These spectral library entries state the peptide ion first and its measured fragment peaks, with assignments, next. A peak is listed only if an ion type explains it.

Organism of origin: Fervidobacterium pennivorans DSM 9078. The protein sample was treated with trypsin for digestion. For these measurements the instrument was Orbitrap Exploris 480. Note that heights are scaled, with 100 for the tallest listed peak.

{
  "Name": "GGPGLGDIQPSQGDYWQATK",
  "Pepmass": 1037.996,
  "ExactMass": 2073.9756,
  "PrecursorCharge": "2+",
  "mz_values": [1280.588, 354.211, 1391.627, 1521.750, 1390.630, 440.215, 796.394, 382.208, 968.442, 269.125, 536.245, 633.338, 649.329, 1693.753, 554.255, 319.197, 795.404, 1183.520, 667.340, 136.076, 1263.572, 980.975, 1262.573, 447.255, 639.343, 777.383, 1409.660, 248.161, 159.092, 1408.645, 147.113],
  "intensity_values": [100, 29, 28, 19, 18, 17, 17, 17, 16, 16, 14, 13, 12, 12, 12, 11, 11, 11, 11, 10, 10, 10, 9, 9, 9, 8, 8, 8, 8, 7, 7],
  "ion": ["y11", "a5", "y12-NH3", "y13", "y12-H2O", "int PGLGD", "y6", "b5", "y8", "b4", "b7-H2O", "y5", "b8-H2O", "y15", "b7", "y3", "b9", "y10", "b8", "immonium Y", "y11-NH3", "y18^2", "b14-NH3", "y4", "a8", "b9-H2O", "y12+i", "y2", "immonium W", "y12", "y1"]
}
P(correct): 99%

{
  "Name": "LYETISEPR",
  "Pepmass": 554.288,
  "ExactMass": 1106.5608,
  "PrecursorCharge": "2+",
  "mz_values": [136.076, 249.159, 831.418, 272.171, 702.377, 277.154, 488.245, 994.483, 601.330, 175.120, 255.145, 813.417],
  "intensity_values": [100, 92, 85, 62, 50, 34, 26, 22, 22, 21, 16, 13],
  "ion": ["immonium Y", "a2", "y7", "y2", "y6", "b2", "y4", "y8", "y5", "y1", "y2-NH3", "y7-H2O"]
}
P(correct): 99%

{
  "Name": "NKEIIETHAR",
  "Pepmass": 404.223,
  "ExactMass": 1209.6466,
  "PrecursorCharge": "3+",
  "mz_values": [613.305, 484.262, 246.156, 726.389, 242.635, 192.111, 383.215, 175.119, 363.699, 595.293, 226.119, 839.473, 372.186, 199.180, 298.152, 398.548, 475.758, 366.210, 355.162, 420.240, 233.630, 354.179, 468.246, 239.114, 307.157, 227.177, 354.693, 598.358, 968.521, 708.384],
  "intensity_values": [100, 78, 65, 61, 57, 55, 53, 40, 27, 26, 24, 19, 18, 17, 17, 16, 16, 14, 11, 11, 9, 9, 9, 8, 8, 6, 6, 6, 5, 5],
  "ion": ["y5", "y4", "y2", "y6", "y4^2", "y3^2", "y3", "y1", "y6^2", "y5-H2O", "b2-NH3", "y7", "b3", "int II-CO", "y5-H2O^2", "prec-NH3^3", "y8-H2O^2", "y9^3", "b3-NH3", "y7^2", "y4-H2O^2", "b3-H2O", "b4-NH3", "int TH", "y5^2", "int II", "y6-H2O^2", "b5", "y8", "y6-H2O"]
}
P(correct): 99%

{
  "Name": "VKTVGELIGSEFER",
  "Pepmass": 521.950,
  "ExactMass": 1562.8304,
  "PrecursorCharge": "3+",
  "mz_values": [724.324, 727.437, 175.119, 451.230, 667.304, 614.349, 837.408, 120.081, 580.272, 706.312, 709.426, 387.187, 699.441, 596.341, 304.161, 300.156, 228.173, 353.661, 434.203],
  "intensity_values": [100, 24, 19, 18, 17, 15, 14, 10, 10, 10, 8, 5, 5, 4, 4, 4, 3, 3, 3],
  "ion": ["y6", "b7", "y1", "y3", "y5", "b6", "y7", "immonium F", "y4", "y6-H2O", "b7-H2O", "int TVGE", "a7", "b6-H2O", "y2", "int GEL", "b2", "y6-H2O^2", "y3-NH3"]
}
P(correct): 99%